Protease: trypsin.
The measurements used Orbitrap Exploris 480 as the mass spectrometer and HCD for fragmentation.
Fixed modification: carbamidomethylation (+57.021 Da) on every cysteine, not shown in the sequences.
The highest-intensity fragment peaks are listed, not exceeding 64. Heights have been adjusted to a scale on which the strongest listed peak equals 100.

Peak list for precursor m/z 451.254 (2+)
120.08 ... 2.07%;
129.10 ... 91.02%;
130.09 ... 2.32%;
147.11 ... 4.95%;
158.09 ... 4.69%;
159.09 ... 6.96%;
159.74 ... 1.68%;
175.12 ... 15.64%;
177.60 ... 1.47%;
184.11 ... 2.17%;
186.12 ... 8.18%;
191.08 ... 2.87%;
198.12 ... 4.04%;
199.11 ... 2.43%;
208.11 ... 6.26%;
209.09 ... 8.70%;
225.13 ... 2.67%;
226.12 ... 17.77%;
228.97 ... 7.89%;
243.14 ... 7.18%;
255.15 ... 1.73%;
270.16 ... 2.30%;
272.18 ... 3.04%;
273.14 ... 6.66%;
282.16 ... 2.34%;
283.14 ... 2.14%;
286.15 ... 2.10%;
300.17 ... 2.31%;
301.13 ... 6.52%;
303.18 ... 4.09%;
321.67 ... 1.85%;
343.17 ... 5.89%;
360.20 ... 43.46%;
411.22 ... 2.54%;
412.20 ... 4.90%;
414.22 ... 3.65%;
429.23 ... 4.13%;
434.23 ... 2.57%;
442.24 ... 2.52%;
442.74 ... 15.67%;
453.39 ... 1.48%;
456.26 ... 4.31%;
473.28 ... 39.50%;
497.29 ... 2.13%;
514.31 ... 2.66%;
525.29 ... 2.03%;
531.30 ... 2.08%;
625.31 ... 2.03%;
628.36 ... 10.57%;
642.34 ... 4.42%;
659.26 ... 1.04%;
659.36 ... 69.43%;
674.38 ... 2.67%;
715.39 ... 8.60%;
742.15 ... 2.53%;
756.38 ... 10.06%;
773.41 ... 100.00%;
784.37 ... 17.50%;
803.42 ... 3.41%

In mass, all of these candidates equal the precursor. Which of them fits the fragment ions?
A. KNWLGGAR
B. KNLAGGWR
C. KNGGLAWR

Pick A, KNWLGGAR.

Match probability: 0.99
Peak assignments: 158.09 (y1-17); 159.09 (imm(W)); 175.12 (y1); 225.13 (b2-18); 226.12 (b2-17); 243.14 (b2); 273.14 (int NW-28); 286.15 (y3-17); 300.17 (b5^2+); 301.13 (int NW); 303.18 (y3); 321.67 (y6-17^2+); 343.17 (y4-17); 360.20 (y4); 411.22 (b3-18); 412.20 (b3-17); 414.22 (int NWL); 429.23 (b3); 442.24 (parent-18^2+); 442.74 (parent-17^2+); 456.26 (y5-17); 473.28 (y5); 525.29 (b4-17); 642.34 (y6-17); 659.36 (y6); 756.38 (y7-17); 773.41 (y7)